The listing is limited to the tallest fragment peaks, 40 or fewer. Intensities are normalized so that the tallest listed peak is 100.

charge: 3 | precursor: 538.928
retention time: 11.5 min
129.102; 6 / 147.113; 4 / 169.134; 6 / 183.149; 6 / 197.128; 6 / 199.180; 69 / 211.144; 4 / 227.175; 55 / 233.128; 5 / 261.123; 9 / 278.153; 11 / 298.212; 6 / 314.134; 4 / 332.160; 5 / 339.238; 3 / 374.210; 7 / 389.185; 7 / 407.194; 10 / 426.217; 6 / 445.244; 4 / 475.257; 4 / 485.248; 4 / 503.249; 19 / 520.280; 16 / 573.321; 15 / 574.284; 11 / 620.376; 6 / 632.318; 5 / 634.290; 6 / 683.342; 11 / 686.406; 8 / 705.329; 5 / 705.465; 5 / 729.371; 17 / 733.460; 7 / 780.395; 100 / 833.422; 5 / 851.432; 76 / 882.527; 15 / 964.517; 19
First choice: EAHNYSALPFYFR
Estimated confidence: very likely
Monoisotopic mass: 1613.7627 Da
Explained intensity: 4%
Bonds covered: 3 of 12
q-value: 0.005
Explained peaks:
  485.248 y(3) +YFR
  632.318 y(4) +F
  729.371 y(5) +P

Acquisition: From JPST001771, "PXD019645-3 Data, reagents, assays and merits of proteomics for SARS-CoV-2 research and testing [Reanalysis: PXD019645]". Sample details: material: cells. The enzyme used for digestion was trypsin. The instrument in this experiment was Orbitrap Fusion Lumos.